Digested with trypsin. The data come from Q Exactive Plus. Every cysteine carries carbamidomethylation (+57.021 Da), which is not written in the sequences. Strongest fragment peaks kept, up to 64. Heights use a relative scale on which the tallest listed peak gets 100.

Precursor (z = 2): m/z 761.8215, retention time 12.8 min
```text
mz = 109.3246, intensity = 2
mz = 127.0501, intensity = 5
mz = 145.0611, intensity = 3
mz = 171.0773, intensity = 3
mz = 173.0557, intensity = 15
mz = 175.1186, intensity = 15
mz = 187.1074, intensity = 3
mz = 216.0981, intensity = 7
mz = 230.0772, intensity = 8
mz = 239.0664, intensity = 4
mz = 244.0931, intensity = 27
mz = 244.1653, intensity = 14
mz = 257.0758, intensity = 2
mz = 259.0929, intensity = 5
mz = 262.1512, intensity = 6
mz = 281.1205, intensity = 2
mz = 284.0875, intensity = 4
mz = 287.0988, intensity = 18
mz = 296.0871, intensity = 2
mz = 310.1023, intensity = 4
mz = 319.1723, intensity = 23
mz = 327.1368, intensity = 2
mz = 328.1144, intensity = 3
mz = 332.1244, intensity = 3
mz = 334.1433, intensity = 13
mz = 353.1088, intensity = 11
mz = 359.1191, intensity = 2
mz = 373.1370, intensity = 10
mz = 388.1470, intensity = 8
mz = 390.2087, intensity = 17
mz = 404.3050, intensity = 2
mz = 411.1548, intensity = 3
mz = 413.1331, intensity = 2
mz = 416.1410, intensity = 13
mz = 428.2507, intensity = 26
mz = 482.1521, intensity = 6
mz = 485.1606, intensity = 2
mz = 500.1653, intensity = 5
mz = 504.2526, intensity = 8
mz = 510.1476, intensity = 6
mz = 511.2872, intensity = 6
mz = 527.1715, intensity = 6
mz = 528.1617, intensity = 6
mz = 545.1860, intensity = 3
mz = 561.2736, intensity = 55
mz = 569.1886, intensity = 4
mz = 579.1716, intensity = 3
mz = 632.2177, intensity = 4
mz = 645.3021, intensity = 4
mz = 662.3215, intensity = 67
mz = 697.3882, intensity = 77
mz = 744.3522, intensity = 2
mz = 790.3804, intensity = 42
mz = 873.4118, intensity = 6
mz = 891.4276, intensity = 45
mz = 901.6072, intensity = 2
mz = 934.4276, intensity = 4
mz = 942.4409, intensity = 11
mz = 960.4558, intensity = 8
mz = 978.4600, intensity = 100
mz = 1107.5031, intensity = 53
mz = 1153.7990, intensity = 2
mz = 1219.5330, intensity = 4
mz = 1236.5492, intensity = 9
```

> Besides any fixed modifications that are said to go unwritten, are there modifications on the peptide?
The answer is no.

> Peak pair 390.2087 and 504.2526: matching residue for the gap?
The peaks are 114.0439 apart, matching asparagine (N) with residue mass 114.0429.

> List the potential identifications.
GDNEESTQTGNAGSR
Chance of being right: 99%

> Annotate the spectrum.
a2 (145.06), b2 (173.06), y1 (175.12), internal AGS (216.10), internal DN (230.08), internal NE (244.09), internal EE (259.09), y2 (262.15), b3 (287.10), y3 (319.17), internal DNE (359.12), internal NEE (373.14), a4 (388.15), y4 (390.21), b4 (416.14), y5 (504.25), b5-H2O (527.17), b5-NH3 (528.16), b5 (545.19), y6 (561.27), b6 (632.22), y7 (662.32), y8 (790.38), y9-H2O (873.41), y9 (891.43), y10-H2O (960.46), y10 (978.46), y11 (1107.50), y12 (1236.55)

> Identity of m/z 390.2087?
m/z 390.2087: y4, the last 4 residues (AGSR), charge 1+.

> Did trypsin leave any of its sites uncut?
None present.

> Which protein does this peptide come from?
Superoxide dismutase [Cu-Zn] (SOD1, Q8WNN6), residues 129 to 143 (not unique: other genes encoding it, 2).